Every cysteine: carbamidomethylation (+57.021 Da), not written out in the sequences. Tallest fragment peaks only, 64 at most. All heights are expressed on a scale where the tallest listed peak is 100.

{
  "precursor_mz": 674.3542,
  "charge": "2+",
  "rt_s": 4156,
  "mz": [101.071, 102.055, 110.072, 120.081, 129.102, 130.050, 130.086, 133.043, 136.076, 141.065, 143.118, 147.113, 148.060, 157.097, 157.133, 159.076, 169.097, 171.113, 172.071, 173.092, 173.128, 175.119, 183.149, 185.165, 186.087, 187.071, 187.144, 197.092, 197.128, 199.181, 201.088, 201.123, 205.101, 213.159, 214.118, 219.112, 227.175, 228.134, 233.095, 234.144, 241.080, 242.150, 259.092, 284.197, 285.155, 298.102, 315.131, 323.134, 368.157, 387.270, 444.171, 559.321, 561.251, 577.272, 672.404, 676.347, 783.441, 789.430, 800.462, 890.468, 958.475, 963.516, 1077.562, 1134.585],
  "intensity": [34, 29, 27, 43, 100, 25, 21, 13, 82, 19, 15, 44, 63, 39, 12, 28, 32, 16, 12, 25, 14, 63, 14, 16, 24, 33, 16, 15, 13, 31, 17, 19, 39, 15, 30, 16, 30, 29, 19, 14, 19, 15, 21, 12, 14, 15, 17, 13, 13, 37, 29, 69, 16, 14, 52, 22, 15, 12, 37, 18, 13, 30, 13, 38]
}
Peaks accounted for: {"y1": 175.119, "y3": 387.270, "y5": 559.321, "y6": 672.404, "y7": 800.462, "y8": 963.516, "y9": 1077.562, "y10": 1134.585, "b2": 214.118, "y7-NH3": 783.441, "b2-NH3": 197.092, "b4-NH3": 368.157, "Q immonium": 101.071, "Y immonium": 136.076}
Best match: VNGNYQLGDIVR (confidence 0.99)
Matched intensity: 31% | Bond coverage: 8 of 11 | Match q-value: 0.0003 | Order not fixed by the main ion series: V1-N2, G8-D9, I10-V11

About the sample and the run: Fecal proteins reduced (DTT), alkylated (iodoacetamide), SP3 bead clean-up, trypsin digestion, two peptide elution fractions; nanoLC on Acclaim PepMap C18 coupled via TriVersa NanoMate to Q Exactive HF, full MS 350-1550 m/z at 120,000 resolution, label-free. Sample conditions: organism: human gut metagenome; material: feces. Digestion enzyme: trypsin. The instrument was Q Exactive HF.